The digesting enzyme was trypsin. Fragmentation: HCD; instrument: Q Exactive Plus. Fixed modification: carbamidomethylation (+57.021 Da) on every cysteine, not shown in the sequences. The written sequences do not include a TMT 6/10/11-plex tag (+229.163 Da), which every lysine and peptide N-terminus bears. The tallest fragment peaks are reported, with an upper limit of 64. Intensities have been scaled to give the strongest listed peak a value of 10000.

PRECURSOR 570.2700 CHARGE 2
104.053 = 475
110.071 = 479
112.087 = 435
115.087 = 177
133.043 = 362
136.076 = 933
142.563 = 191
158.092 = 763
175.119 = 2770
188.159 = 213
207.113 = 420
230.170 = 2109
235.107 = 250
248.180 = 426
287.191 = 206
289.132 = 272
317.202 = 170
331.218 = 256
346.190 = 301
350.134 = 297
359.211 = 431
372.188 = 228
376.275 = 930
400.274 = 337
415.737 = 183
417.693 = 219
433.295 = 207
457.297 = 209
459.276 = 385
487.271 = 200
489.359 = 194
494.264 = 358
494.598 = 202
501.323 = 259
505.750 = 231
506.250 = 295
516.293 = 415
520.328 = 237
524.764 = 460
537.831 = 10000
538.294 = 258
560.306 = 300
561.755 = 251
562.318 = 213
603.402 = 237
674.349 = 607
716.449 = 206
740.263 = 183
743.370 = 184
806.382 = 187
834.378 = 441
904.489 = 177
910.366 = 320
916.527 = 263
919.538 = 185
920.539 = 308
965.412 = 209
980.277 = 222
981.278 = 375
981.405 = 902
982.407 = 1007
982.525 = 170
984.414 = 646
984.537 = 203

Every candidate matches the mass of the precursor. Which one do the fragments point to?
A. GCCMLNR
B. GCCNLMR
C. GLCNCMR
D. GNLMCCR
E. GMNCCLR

Result: C, GLCNCMR.

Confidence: 0.99
Matched peaks: M immonium at 104.05, R-NH3 immonium at 112.09, C(cam) immonium at 133.04, y1-NH3 at 158.09, y1 at 175.12, whole tag at 230.17, b1 at 287.19, y2-NH3 at 289.13, b2 at 400.27, b3 at 560.31, p-NH3²⁺ at 561.76, b4 at 674.35, y5 at 740.26, a5 at 806.38, b5 at 834.38, b6 at 965.41